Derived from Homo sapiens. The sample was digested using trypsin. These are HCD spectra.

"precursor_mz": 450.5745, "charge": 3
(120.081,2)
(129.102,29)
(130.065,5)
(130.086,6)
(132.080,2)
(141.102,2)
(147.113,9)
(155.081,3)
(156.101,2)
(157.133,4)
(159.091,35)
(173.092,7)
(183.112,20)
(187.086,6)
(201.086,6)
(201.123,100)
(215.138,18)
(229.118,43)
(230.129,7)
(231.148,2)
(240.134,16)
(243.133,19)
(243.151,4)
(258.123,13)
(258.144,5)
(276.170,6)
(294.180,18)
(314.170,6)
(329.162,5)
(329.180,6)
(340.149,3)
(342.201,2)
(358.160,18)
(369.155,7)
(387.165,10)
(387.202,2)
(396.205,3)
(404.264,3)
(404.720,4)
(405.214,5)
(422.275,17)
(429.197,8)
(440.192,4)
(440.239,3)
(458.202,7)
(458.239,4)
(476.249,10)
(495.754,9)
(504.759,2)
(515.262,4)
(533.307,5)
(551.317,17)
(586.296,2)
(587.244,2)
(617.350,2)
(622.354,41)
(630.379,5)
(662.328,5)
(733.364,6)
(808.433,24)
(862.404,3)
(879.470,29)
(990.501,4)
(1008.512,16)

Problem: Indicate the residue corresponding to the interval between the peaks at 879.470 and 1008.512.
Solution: The difference is 129.042, which corresponds to glutamate (E), residue mass 129.043.

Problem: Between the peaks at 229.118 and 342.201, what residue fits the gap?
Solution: Gap of 113.083 observed, consistent with residue mass 113.084 for leucine or isoleucine (L/I).

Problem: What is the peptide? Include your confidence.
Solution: LDLEAWAEKFK (very high)

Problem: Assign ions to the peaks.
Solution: 147.113 (y1 +K), 294.180 (y2 +F), 422.275 (y3 +K), 551.317 (y4 +E), 622.354 (y5 +A), 808.433 (y6 +W), 404.720 (y6^2+), 879.470 (y7 +A), 440.239 (y7^2+), 1008.512 (y8 +E), 504.759 (y8^2+), 229.118 (b2 +LD), 342.201 (b3 +L), 129.102 (y1-H2O), 130.086 (y1-NH3), 276.170 (y2-H2O), 404.264 (y3-H2O), 533.307 (y4-H2O), 396.205 (y6-NH3^2+), 990.501 (y8-H2O), 495.754 (y8-H2O^2+), 201.123 (a2), 173.092 (internal EA-CO), 201.086 (internal EA), 215.138 (internal LE-CO), 230.129 (internal AW-CO), 240.134 (internal EK-H2O), 243.133 (internal LE), 258.123 (internal AW), 258.144 (internal EK), 314.170 (internal LEA), 329.162 (internal AWA), 329.180 (internal AEK), 340.149 (internal DLE-H2O), 358.160 (internal DLE), 369.155 (internal EAW-H2O), 387.165 (internal EAW), 387.202 (internal EKF-H2O), 405.214 (internal EKF), 429.197 (internal DLEA), 458.202 (internal EAWA), 476.249 (internal AEKF), 515.262 (internal WAEK), 120.081 (F immonium), 159.091 (W immonium)

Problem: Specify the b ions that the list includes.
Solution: b2 and b3.

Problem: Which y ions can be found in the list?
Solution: y1, y2, y3, y4, y5, y6, y7 and y8.